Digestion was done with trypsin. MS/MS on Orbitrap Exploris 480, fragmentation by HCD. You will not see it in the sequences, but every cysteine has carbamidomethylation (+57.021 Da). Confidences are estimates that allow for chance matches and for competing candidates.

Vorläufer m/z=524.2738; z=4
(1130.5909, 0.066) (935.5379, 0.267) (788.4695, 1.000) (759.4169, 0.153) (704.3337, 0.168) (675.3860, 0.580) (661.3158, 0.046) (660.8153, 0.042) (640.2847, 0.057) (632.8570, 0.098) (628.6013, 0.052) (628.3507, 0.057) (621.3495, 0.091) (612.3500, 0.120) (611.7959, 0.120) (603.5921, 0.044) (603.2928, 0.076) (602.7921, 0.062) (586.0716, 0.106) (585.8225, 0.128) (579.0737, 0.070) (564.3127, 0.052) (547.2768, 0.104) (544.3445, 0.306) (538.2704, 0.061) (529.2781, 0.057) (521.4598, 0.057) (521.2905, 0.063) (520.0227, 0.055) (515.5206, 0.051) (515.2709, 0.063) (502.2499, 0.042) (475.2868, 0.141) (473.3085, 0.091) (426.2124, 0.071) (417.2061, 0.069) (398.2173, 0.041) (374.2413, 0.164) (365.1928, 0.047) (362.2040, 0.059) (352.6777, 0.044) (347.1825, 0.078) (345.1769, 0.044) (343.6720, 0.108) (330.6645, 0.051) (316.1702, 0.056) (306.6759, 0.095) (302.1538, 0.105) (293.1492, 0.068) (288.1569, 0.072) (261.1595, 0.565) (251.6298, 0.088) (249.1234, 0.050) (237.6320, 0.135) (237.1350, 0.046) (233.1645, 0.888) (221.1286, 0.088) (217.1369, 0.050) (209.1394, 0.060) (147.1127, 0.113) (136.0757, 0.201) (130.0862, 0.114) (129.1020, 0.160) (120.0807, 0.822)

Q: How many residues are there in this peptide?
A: 17 amino acid residues.

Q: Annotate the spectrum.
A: immonium F (120.0807), y1-18 (129.1020), y6 (759.4169), y4 (475.2868), y5 (612.3500), b10(2+) (611.7959), y1-17 (130.0862), y1 (147.1127), b6-18(2+) (343.6720), b5(2+) (302.1538), b9(2+) (547.2768), y5(2+) (306.6759), b4(2+) (251.6298), b3-18 (347.1825), b5 (603.2928), b7(2+) (426.2124), b7-18(2+) (417.2061), b5-18(2+) (293.1492), y9 (1130.5909), b10-18(2+) (602.7921), b9-18(2+) (538.2704), a2 (209.1394), y3 (362.2040), parent-17(4+) (520.0227), b3 (365.1928), b2 (237.1350), b6(2+) (352.6777), y3-17 (345.1769), b4 (502.2499), internal IFH (398.2173)

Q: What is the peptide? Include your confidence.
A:
- HVQHTTFLEEIFHLQSK [confident]